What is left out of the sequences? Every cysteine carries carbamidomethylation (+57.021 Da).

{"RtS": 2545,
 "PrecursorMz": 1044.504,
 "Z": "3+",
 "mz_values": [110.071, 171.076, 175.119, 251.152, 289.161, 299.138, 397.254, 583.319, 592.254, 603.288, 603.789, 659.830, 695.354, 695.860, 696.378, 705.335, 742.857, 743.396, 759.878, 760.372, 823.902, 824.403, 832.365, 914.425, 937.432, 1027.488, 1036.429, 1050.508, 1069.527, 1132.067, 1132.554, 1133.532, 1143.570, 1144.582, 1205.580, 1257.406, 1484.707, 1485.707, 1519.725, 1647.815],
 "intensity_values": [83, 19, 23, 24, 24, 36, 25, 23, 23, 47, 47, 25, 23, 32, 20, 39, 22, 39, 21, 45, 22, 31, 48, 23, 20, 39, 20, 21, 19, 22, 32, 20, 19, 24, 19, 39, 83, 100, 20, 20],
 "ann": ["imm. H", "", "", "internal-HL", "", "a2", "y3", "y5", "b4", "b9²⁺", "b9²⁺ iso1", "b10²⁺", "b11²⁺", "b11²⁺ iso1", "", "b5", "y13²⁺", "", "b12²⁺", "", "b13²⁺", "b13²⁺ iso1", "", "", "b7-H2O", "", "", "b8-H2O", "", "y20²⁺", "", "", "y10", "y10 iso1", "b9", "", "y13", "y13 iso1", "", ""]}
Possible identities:
1. YYQHLYSIHLAEQPEDSTMQLADHIK at M+1 (fairly high)
PTMs: none
Chemical formula: C140H208N36O44S
Theoretical neutral mass: 3129.4866 Da
Bond coverage: 11 of 25
Source protein: Dynactin subunit 1 (DCTN1, A0A3Q1LJA4)
Measured neutral mass: 3130.490 Da (M+1 peak)
Order not fixed by the main ion series: Y1-H4, S7-H9, P14-D16, S17-L21, A22-D23, H24-K26

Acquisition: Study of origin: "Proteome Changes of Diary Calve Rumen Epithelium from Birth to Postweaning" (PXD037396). The sample analysed here came from Bos taurus. Sample details: strain: Holstein; material: rumen epithelium. Protease for the digest: trypsin. Run on Q Exactive HF, fragmented with HCD.